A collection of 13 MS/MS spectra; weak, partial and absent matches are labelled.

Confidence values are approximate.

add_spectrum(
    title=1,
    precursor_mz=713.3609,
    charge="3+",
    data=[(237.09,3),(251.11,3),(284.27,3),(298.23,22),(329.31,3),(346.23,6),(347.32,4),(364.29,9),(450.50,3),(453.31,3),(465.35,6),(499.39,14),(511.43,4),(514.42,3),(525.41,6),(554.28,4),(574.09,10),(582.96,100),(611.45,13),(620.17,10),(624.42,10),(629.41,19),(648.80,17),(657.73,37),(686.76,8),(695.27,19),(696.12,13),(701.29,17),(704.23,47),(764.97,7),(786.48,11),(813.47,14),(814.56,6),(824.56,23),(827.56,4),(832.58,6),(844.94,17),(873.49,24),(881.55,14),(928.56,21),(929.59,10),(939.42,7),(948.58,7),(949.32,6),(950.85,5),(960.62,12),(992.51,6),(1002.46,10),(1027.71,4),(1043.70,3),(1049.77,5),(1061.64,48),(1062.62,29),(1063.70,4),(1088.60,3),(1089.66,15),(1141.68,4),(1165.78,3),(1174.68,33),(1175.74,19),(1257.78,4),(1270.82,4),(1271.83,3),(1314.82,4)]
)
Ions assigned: 284.27 y2; 329.31 y5++; 786.48 y6; 873.49 y7; 1002.46 y8; 1089.66 y9; 1257.78 y11; 629.41 y11++; 1314.82 y12; 657.73 y12++; 764.97 y14++; 844.94 y15++; 450.50 b4; 824.56 b7; 881.55 b8; 1049.77 b10; 525.41 b10++; 992.51 b18++; 511.43 y4-NH3; 960.62 b9-H2O; 624.42 b12-H2O++
Match: TK[Label:13C(6)15N(2)]IVC[Carbamidomethyl]TIGPASESEEMIEK[Label:13C(6)15N(2)] (99%)
Formula: C77[13C]12H152N18[15N]4O33S2
Protein match: Pyruvate kinase (pyk, Q99TG5)
Position in protein: 4-22

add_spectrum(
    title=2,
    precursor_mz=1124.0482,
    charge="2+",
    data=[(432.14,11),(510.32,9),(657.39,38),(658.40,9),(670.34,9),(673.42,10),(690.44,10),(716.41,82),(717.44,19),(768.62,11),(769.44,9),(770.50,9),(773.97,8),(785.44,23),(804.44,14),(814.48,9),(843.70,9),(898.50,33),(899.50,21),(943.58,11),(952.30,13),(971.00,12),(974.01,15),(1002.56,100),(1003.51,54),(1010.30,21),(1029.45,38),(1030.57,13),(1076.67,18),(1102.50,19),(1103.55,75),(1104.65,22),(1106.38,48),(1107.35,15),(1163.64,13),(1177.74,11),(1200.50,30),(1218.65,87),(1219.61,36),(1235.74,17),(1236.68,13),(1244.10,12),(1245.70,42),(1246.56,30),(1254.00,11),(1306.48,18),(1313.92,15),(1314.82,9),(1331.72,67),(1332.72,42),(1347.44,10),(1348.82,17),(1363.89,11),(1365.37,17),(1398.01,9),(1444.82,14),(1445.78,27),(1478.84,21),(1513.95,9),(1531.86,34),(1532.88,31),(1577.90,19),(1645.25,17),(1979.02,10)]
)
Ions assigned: 510.32 y4; 657.39 y5; 804.44 y6; 1002.56 y8; 1103.55 y9; 1218.65 y10; 1331.72 y11; 1444.82 y12; 1531.86 y13; 1979.02 y17; 432.14 b3; 716.41 b6; 1029.45 b9; 1245.70 b11; 785.44 b7-H2O; 898.50 b8-H2O; 658.40 y5 isotope; 717.44 b6 isotope; 1003.51 y8 isotope; 1030.57 b9 isotope; 1104.65 y9 isotope; 1219.61 y10 isotope; 1246.56 b11 isotope; 1332.72 y11 isotope; 1532.88 y13 isotope
Match: [Delta:H(2)C(2)]-NQYGNLSLLDTPTFFFGMR (85%)
Protein match: Pyruvate carboxylase (pycA, A0A0H3JRU9)
Position in protein: 993-1011

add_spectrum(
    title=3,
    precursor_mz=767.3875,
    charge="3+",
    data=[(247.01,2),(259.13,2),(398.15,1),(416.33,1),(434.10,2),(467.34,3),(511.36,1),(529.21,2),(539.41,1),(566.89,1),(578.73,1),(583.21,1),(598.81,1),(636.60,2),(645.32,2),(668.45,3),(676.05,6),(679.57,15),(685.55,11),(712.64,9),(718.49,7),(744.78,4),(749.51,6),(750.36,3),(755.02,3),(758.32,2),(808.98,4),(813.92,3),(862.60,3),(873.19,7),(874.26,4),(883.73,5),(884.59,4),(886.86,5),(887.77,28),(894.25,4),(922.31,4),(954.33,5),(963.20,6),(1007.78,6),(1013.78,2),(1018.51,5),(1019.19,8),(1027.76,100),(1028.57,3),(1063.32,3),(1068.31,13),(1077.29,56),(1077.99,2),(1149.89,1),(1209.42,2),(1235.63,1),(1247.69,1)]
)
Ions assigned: 1007.78 y18++; 963.20 b17++; 1027.76 b18++; 685.55 b18+++; 1077.29 b19++; 645.32 y6-H2O; 1018.51 b18-H2O++; 679.57 b18-H2O+++; 1068.31 b19-H2O++; 712.64 b12++ or b19-H2O+++
Match: [Delta:H(2)C(2)]-LFEITGLKDLMHVNEGTEVE (80%)

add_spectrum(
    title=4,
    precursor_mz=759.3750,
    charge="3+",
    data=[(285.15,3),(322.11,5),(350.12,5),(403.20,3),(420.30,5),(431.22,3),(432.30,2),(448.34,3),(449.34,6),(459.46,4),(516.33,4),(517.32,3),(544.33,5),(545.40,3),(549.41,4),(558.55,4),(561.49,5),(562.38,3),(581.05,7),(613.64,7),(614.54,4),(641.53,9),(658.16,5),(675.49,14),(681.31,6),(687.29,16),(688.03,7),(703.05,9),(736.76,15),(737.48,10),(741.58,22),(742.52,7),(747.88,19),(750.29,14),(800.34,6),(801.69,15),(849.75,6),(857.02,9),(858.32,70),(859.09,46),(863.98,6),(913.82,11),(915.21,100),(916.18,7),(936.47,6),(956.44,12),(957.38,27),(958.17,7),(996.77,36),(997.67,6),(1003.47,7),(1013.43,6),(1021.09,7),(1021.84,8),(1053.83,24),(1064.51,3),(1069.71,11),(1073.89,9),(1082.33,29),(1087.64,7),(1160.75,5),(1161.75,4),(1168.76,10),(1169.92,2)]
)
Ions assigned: 322.11 y2; 687.29 y10++; 736.76 y11++; 801.69 y12++; 858.32 y13++; 915.21 y14++; 996.77 y15++; 1053.83 y16++; 703.05 y16+++; 1082.33 y17++; 285.15 b3; 448.34 b4; 561.49 b5; 675.49 b6; 431.22 b4-NH3; 544.33 b5-NH3
Match: LGNYLNEVFEYNVYVHHR[Label:13C(6)15N(4)] (99%)
Formula: C99[13C]6H148N24[15N]4O29
Protein match: Nucleotide-binding protein NWMN_0733 (NWMN_0733, A6QF73)
Position in protein: 276-293

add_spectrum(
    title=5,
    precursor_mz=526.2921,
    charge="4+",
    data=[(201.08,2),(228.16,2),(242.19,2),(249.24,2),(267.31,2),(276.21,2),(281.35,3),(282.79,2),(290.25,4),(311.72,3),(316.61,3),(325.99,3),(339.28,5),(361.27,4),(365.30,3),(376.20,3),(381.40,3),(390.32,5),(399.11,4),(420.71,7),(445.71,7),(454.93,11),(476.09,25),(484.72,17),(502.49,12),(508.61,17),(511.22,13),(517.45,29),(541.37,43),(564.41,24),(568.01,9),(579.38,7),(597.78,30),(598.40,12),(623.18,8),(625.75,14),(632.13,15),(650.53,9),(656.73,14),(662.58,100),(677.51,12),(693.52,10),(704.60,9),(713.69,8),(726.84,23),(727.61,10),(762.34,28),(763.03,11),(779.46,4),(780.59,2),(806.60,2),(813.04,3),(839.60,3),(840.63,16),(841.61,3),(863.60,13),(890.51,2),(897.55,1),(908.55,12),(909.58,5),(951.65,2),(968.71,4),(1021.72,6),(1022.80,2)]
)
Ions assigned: 564.41 y5; 282.79 y5++; 677.51 y6; 339.28 y6++; 840.63 y7; 968.71 y8; 541.37 y9++; 597.78 y10++; 662.58 y11++; 726.84 y12++; 813.04 y14++; 625.75 y16+++; 228.16 b2; 365.30 b3; 579.38 b5; 290.25 b5++; 650.53 b6; 325.99 b6++; 779.46 b7; 390.32 b7++; 908.55 b8; 454.93 b8++; 1021.72 b9; 511.22 b9++; 568.01 b10++; 632.13 b11++; 713.69 b12++; 890.51 b8-H2O; 502.49 b9-H2O++; 704.60 b12-H2O++; 762.34 y13++ or b7-NH3; 780.59 b7 isotope; 841.61 y7 isotope; 909.58 b8 isotope; 1022.80 b9 isotope
Match: VQHLTAEEIIQYISDAK[Label:13C(6)15N(2)]K[Label:13C(6)15N(2)] (99%)
Formula: C81[13C]12H152N20[15N]4O30
Protein match: 2,3,4,5-tetrahydropyridine-2,6-dicarboxylate N-acetyltransferase (dapH, A6QGU8)
Position in protein: 2-19

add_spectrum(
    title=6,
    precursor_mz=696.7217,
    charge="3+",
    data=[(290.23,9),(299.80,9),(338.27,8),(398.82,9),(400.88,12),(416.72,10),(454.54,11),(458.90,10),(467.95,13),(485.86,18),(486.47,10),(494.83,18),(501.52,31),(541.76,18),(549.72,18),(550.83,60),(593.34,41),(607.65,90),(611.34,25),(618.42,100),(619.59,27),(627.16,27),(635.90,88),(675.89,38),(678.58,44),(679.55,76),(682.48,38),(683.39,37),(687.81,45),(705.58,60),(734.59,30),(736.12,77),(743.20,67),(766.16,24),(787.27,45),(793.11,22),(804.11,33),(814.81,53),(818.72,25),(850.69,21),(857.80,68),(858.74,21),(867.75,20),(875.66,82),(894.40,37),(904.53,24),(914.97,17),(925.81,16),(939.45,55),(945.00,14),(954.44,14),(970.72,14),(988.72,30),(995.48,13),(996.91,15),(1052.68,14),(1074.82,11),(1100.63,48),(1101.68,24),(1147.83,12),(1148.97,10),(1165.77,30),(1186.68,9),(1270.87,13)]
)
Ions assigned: 618.42 y5; 705.58 y6; 818.72 y7; 875.66 y8; 988.72 y9; 494.83 y9++; 593.34 y11++; 850.69 y15++; 914.97 y16++; 904.53 b7; 501.52 b8++; 1100.63 b9; 550.83 b9++; 607.65 b10++; 1270.87 b11; 635.90 b11++; 627.16 b11-H2O++; 1101.68 b9 isotope
Match: IFKETID[Carbamidomethyl]PVIGLSPFQAR (35%); alternatively [Carbamidomethyl]-IFKETIDPVIGLSPFQAR (20%); alternatively IFK[Carbamidomethyl]ETIDPVIGLSPFQAR (10%); alternatively IFKE[Carbamidomethyl]TIDPVIGLSPFQAR (10%)
Localization is not certain.

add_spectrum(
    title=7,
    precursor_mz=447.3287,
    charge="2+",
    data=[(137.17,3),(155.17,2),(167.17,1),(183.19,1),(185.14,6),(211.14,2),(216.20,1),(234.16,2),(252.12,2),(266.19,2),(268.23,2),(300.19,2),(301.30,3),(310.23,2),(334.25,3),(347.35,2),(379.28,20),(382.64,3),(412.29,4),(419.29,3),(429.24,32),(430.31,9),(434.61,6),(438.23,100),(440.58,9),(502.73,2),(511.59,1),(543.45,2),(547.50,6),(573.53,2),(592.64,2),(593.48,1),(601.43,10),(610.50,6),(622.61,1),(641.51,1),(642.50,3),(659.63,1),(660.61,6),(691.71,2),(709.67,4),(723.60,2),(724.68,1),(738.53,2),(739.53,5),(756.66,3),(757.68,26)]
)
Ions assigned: 185.14 y1; 547.50 y4; 660.61 y5; 757.68 y6; 379.28 y6++; 347.35 b3; 573.53 b5; 709.67 b6; 438.23 precursor-H2O++
Match: K[Label:13C(6)15N(2)]PILLK[Label:13C(6)15N(2)]R[Label:13C(6)15N(4)] (99%)
Formula: C23[13C]18H78N4[15N]8O8
Protein match: DAHP synthetase-chorismate mutase (NWMN_1630, A0A0H3K927)
Position in protein: 226-232

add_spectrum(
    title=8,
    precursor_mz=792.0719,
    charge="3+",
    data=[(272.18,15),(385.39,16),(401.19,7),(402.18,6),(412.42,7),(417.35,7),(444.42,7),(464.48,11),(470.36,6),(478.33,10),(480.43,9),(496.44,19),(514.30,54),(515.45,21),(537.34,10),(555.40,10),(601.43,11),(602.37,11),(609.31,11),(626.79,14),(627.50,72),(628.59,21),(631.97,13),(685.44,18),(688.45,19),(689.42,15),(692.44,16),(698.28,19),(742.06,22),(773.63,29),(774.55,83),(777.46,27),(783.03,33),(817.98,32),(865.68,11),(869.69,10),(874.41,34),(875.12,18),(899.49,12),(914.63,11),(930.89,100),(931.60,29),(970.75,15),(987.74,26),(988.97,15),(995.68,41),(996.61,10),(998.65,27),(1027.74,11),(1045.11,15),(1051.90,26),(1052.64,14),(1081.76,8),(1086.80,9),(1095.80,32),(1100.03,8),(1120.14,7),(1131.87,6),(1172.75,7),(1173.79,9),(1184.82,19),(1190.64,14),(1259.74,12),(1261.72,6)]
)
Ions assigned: 272.18 y2; 385.39 y3; 514.30 y4; 627.50 y5; 869.69 y7; 998.65 y8; 1184.82 y10; 1051.90 y18++; 685.44 b7; 1027.74 b10; 1190.64 b11; 817.98 b15++; 874.41 b16++; 995.68 b18++; 1095.80 b20++; 496.44 y4-H2O; 555.40 b6-NH3; 1172.75 b11-H2O; 865.68 b16-H2O++; 1086.80 b20-H2O++; 930.89 y16++ or b17++; 628.59 y5 isotope
Match: SANEIGLDLNYSVEELIELSR[Label:13C(6)15N(4)] (99%)
Formula: C96[13C]6H166N22[15N]4O38
Protein match: D-alanine aminotransferase (dat, P63511)
Position in protein: 55-75

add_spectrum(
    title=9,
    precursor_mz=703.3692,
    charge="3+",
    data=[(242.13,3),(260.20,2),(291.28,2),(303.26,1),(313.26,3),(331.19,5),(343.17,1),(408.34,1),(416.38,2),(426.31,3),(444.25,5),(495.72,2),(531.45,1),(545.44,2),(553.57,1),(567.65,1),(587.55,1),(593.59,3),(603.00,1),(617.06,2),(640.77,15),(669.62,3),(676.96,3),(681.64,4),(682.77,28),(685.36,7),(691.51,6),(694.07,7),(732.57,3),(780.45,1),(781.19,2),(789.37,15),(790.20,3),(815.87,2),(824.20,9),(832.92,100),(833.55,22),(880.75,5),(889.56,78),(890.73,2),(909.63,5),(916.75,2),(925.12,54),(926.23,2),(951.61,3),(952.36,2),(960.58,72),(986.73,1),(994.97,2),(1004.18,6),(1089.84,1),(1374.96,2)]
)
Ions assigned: 291.28 y2; 732.57 y13++; 832.92 y15++; 889.56 y16++; 925.12 y17++; 617.06 y17+++; 960.58 y18++; 640.77 y18+++; 1004.18 y19++; 331.19 b4; 444.25 b5; 909.63 b18++; 951.61 y18-H2O++; 242.13 b3-H2O; 313.26 b4-H2O; 426.31 b5-H2O; 789.37 y14++ or a9
Match: TSAAISNTASDVK[Label:13C(6)15N(2)]EYVGDK[Label:13C(6)15N(2)]K[Label:13C(6)15N(2)] (99%)
Formula: C70[13C]18H146N18[15N]6O34
Protein match: Uncharacterized protein (NWMN_0651, A0A0H3K7G8)
Position in protein: 48-67

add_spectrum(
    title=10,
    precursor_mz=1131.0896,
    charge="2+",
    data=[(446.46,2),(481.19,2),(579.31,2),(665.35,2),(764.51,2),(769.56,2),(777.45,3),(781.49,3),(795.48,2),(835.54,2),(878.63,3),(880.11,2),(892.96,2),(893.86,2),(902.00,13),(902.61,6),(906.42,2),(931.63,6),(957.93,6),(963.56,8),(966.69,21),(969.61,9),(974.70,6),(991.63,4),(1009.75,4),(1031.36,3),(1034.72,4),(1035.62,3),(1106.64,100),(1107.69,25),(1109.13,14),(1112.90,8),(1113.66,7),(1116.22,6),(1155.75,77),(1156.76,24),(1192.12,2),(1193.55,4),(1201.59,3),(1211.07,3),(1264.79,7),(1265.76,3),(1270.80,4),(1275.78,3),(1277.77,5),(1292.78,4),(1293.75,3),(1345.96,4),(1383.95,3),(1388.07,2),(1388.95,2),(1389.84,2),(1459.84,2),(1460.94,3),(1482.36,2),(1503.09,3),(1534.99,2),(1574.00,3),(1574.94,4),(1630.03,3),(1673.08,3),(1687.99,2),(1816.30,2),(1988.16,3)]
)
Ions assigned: -
Match: unassigned

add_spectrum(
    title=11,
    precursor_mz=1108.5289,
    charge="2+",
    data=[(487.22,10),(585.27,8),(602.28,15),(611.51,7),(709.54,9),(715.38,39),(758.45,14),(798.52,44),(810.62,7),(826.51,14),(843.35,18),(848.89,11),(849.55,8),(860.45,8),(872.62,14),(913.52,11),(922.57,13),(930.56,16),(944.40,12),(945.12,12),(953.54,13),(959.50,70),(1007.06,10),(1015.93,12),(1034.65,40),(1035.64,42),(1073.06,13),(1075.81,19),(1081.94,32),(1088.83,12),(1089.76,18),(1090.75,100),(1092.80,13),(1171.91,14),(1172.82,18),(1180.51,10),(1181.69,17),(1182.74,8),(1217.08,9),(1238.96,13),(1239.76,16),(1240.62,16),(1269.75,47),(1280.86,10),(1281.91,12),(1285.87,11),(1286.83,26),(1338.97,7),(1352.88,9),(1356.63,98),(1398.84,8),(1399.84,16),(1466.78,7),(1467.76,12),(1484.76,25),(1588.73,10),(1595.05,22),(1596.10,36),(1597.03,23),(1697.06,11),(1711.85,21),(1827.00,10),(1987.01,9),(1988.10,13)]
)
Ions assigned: 611.51 y6; 758.45 y7; 872.62 y8; 959.50 y9; 1269.75 y11; 1356.63 y12; 1484.76 y13; 1711.85 y15; 1827.00 y16; 860.45 b7; 1466.78 y13-H2O; 1467.76 y13-NH3; 1035.64 y18-H2O++; 487.22 b4-H2O; 602.28 b5-NH3; 715.38 b6-NH3; 843.35 b7-NH3; 1588.73 b13-NH3
Match: QFNDNLQSYFSNFTQAVGK[Label:13C(6)15N(2)] (99%)
Formula: C93[13C]6H142N24[15N]2O32
Protein match: CamS sex pheromone cAM373 (camS, A0A0H3KHJ9)
Position in protein: 305-323

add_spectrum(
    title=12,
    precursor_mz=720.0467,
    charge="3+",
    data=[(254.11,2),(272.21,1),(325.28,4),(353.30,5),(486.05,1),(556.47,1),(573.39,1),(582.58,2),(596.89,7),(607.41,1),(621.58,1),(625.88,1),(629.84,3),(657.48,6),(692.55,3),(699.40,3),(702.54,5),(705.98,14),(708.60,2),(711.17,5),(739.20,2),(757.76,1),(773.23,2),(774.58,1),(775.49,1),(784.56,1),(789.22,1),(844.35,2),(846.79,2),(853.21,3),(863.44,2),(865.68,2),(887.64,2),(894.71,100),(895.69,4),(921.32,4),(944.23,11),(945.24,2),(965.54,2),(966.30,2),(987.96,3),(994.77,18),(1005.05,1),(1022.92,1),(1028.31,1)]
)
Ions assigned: 739.20 y13++; 596.89 y16+++; 944.23 y17++; 629.84 y17+++; 994.77 y18++; 254.11 b3-H2O; 894.71 b18++ or y16++
Match: GLTVPDVLLSGNHANIDAWR[Label:13C(6)15N(4)] (90%)
Formula: C89[13C]6H150N24[15N]4O29
Protein match: tRNA (guanine-N(1)-)-methyltransferase (trmD, A6QGE0)
Position in protein: 187-206

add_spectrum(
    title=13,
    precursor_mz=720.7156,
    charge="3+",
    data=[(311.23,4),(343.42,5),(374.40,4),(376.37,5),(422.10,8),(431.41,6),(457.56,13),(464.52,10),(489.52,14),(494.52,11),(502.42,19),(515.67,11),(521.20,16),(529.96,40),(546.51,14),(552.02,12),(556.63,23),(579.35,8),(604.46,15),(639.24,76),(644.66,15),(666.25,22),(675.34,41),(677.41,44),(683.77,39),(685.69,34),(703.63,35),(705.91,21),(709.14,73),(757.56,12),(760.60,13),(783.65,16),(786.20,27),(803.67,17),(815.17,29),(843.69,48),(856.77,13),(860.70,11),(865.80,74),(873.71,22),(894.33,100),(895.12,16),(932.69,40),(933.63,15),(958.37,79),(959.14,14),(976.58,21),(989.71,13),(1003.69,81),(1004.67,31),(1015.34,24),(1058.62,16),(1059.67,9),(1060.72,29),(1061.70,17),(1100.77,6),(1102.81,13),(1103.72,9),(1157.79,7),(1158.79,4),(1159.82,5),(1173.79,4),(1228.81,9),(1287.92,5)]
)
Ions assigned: 376.37 y3; 489.52 y4; 604.46 y5; 675.34 y6; 803.67 y7; 932.69 y8; 1003.69 y9; 502.42 y9++; 1102.81 y10; 552.02 y10++; 1173.79 y11; 1287.92 y12; 644.66 y12++; 757.56 y14++; 815.17 y15++; 865.80 y16++; 431.41 b3; 760.60 b6; 873.71 b7; 494.52 b8++; 1058.62 b9; 529.96 b9++; 1157.79 b10; 579.35 b10++; 1228.81 b11; 933.63 y8 isotope; 1004.67 y9 isotope; 1059.67 b9 isotope; 1103.72 y10 isotope; 1158.79 b10 isotope
Match: [Carbamidomethyl]-MNKTDLINAVAEQADLTKK (30%); alternatively MNKTD[Carbamidomethyl]LINAVAEQADLTKK (25%); alternatively MNK[Carbamidomethyl]TDLINAVAEQADLTKK (20%)
Localization is not certain.

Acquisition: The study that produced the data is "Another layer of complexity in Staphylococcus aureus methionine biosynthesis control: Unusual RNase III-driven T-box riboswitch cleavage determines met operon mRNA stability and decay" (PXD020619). Sample origin: Staphylococcus aureus subsp. aureus str. Newman. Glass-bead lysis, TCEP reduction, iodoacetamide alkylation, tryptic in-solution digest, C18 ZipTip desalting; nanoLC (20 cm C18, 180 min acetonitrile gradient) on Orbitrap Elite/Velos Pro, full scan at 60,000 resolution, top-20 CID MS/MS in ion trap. Proteins were cut into peptides with trypsin. Expect fragment mass errors of up to 0.5 m/z.